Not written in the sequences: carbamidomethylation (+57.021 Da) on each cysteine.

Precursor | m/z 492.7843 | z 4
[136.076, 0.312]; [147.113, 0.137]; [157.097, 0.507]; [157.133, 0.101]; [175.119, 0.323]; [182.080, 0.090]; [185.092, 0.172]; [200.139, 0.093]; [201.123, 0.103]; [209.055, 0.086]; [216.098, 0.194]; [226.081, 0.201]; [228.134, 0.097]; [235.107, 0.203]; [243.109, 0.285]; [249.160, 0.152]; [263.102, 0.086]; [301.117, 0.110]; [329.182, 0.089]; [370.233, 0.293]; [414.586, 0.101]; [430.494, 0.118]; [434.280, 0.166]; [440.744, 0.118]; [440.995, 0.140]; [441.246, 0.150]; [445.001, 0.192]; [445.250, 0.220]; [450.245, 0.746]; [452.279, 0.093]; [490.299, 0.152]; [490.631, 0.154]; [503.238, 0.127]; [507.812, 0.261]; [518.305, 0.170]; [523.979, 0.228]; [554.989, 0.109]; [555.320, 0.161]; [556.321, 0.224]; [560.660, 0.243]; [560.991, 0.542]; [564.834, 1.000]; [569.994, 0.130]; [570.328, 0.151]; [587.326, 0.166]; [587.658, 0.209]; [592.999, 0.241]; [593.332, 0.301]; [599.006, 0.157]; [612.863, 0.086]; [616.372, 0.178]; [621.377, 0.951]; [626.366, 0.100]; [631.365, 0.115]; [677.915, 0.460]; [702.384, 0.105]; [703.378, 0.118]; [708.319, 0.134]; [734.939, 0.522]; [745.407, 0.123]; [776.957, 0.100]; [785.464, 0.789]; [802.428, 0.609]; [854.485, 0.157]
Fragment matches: y(1) +R 175.119, y(6)++ 370.233, y(7)++ +K 434.280, y(8)++ +F 507.812, y(9)++ +N 564.834, y(10)++ +L 621.377, y(10)+++ 414.586, y(11)++ +L 677.915, y(11)+++ 452.279, y(12)++ +N 734.939, y(12)+++ 490.299, y(13)++ +T 785.464, y(13)+++ 523.979, b(2) +GV 157.097, y(9)-NH3++ 556.321, y(10)-NH3++ 612.863, y(13)-NH3++ 776.957, int. NL-CO 200.139, int. TN 216.098, int. NL 228.134, int. NQ 243.109, int. TNL 329.182, y(12)+++ iso1 490.631
Candidates, best first: {"GVNQTNLLNFKPTRPIR": "confident, 99%"}
Formula: C87H146N28O24
Calculated mass: 1967.1065 Da
Explained intensity: 48%
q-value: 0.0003

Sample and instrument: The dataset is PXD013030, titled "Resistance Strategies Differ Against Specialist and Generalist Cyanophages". Sample details: organism: Synechococcus; treatment: cyanophage infection. Digestion was done with trypsin. Mass spectrometer: Q Exactive. Fragmentation method: HCD.